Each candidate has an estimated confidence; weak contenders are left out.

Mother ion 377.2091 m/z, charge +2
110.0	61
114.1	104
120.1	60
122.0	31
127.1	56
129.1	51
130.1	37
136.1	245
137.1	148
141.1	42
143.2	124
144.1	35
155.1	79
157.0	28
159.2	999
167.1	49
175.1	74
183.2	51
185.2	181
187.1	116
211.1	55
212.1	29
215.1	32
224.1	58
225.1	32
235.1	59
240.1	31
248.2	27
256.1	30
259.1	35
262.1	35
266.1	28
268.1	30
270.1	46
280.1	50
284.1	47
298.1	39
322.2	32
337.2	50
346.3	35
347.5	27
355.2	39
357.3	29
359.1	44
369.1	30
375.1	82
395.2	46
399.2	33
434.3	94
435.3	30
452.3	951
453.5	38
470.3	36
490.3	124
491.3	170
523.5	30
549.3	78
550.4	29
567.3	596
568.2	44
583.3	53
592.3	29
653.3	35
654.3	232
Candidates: {"SVDGPIR(+10)": "99%"}
Modifications: a heavy SILAC label on R7 | Monoisotopic mass: 752.4056 Da | Precursor mass error: -2.6 ppm | Intensity explained: 51% | Bond coverage: 5 of 6 | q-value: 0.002 | Source protein: Eukaryotic peptide chain release factor GTP-binding subunit ERF3A (GSPT1, P15170) | Position in protein: 297-303 | Protein's organism: Homo sapiens | Precursor neutral mass: 752.404 Da | Residues the ladder does not order: S1-V2
Marked peaks: a2+ at 159.2 | y1+ at 185.2 | b2+ at 187.1 | y2+ at 298.1 | b4+ at 359.1 | y3+ at 395.2 | y4-H2O+ at 434.3 | y4+ at 452.3 | y5-H2O+ at 549.3 | y5-H2O+ isotope at 550.4 | y5+ at 567.3 | y5+ isotope at 568.2

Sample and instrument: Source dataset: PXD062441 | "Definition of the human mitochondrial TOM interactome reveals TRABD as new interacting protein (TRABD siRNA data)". Origin (species): Homo sapiens. Sample conditions: strain: HEK293 Flp-In T-REx; material: whole cell lysate; medium: SILAC DMEM high glucose with 10% dialyzed FBS; time: 72 h after siRNA transfection; silac mix: TRABD siRNA versus non-targeting siRNA. The proteins had been digested by trypsin. The peptide ions were fragmented by HCD; the mass spectrometer was Orbitrap Ascend. Fragment masses are of low resolution, good to about 0.5 m/z.